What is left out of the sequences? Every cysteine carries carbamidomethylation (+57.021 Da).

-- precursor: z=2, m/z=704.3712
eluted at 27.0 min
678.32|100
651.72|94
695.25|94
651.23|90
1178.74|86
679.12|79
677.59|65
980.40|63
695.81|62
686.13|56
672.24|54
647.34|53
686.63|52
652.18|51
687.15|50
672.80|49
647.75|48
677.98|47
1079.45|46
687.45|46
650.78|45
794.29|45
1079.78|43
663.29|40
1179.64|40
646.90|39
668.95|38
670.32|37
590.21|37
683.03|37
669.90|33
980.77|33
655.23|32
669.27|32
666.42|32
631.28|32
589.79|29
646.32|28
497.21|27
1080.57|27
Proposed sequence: TKVVSVDSSSDGVK
Confidence in the match: 90%
Modifications: none
Molecular formula: C58H102N16O24
Calculated monoisotopic mass: 1406.7253 Da
Backbone bonds with an ion: 4 of 13
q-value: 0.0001
Interpreted peaks: 794.29: y8; 980.40: y10; 1079.45: y11; 1178.74: y12; 589.79: y12++; 497.21: b5-H2O; 695.25: precursor-H2O++; 1179.64: y12 M+1

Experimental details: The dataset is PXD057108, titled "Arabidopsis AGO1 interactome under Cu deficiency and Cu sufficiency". The sample analysed here came from Arabidopsis thaliana. Conditions of this sample: strain: Col-0; material: seedlings; time: 12 days growth; extract: Strep-Tactin affinity purification of TST-AGO1 complexes. Proteins were digested with trypsin. Spectra from Orbitrap Fusion, fragmentation method CID. The fragment scans are low resolution (about ±0.5 m/z).